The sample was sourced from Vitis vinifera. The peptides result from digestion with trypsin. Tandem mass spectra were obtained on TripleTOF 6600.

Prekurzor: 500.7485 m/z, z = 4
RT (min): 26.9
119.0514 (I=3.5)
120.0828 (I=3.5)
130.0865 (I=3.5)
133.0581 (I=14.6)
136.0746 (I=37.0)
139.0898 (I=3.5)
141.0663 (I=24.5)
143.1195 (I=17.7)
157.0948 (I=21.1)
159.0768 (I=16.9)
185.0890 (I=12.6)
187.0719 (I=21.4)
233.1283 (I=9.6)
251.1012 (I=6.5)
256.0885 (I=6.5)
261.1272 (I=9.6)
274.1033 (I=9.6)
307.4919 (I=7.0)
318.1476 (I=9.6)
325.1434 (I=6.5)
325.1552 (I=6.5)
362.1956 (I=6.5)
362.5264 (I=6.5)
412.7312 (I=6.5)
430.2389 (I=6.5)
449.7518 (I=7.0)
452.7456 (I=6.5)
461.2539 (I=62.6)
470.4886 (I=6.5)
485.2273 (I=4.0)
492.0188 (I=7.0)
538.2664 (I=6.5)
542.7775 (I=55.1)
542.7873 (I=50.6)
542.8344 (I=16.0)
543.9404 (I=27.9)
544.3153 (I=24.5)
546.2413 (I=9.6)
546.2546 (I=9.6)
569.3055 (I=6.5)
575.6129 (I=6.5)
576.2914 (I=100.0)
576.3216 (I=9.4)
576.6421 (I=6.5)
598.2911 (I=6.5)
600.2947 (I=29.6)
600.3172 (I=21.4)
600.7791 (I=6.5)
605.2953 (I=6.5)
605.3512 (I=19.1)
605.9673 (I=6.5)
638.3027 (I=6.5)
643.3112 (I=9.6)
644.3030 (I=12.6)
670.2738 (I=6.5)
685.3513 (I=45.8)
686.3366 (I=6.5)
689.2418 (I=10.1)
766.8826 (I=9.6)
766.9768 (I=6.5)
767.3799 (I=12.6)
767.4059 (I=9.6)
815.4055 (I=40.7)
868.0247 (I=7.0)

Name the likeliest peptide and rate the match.
ADSPPYGIDYPTHRPTGR - 99%

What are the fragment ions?
136.0746 -> immonium Y, 157.0948 -> int. SP-CO, 159.0768 -> a_2, 185.0890 -> int. SP, 187.0719 -> b_2, 233.1283 -> int. PY-CO, 256.0885 -> b_3-H2O, 261.1272 -> int. PY, 274.1033 -> b_3, 318.1476 -> int. PYG, 362.1956 -> y_6++, 412.7312 -> y_7++, 430.2389 -> y_4, 452.7456 -> y_8-NH3++, 461.2539 -> y_8++, 542.7873 -> y_9++, 543.9404 -> y_14+++, 546.2546 -> int. PYGID, 569.3055 -> y_5-NH3, 576.2914 -> y_15+++, 600.2947 -> y_10++, 605.2953 -> y_16+++, 643.3112 -> int. PPYGID, 670.2738 -> b_7-H2O, 685.3513 -> y_12++, 766.8826 -> y_13++, 767.3799 -> y_13++ M+1, 815.4055 -> y_14++

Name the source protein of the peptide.
GDSL esterase/lipase (VvCHDh000070_5, A0A438C0S5), residues 56 to 73 (not unique: other genes encoding it, 1).

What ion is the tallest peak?
The ion at m/z 576.2914 is y_15+++, corresponding to the last 15 residues (PPYGIDYPTHRPTGR), charge 3+.